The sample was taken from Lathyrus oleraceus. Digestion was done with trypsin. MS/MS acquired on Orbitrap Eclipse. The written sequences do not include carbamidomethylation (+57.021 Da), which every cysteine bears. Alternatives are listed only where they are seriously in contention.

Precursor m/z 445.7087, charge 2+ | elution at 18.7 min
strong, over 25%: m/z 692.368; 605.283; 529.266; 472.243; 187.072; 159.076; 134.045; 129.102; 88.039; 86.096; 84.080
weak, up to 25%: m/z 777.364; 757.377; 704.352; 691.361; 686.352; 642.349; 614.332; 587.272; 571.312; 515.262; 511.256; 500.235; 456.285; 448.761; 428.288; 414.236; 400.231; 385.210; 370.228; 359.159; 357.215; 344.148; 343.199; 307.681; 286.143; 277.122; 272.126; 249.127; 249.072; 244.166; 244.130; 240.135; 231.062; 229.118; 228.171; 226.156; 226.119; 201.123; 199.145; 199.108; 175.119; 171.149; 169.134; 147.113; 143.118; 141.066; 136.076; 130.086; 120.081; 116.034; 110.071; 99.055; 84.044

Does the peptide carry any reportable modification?
No reportable modification.

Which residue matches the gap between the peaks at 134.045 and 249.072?
The distance between the peaks is 115.027, which fits the residue mass of aspartate (D), 115.027.

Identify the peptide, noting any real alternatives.
DAVKDIDD
How sure: firm

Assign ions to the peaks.
84.080 immonium K-NH3
86.096 immonium L/I
88.039 a1
116.034 y1-H2O
134.045 y1
159.076 a2
187.072 b2
199.108 b4-NH3++
201.123 int DI-CO
228.171 int VK
229.118 int DI
231.062 y2-H2O
244.130 int KD
249.072 y2
286.143 b3
343.199 int VKD
344.148 y3-H2O
357.215 int KDI
414.236 b4
456.285 int VKDI
472.243 int KDID
511.256 b5-H2O
529.266 b5
587.272 y5-H2O
605.283 y5
642.349 b6
704.352 y6
757.377 b7

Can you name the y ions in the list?
y1, y2, y5 and y6.

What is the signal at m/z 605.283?
That peak, m/z 605.283, is y5: the last 5 residues (KDIDD), charge 1+.

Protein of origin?
VTT domain-containing protein (KIW84_076184, A0A9D4VXA8, Pisum sativum), residues 334 to 341.

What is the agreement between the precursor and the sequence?
We calculate m/z 445.7087, so the error is 0.0 ppm.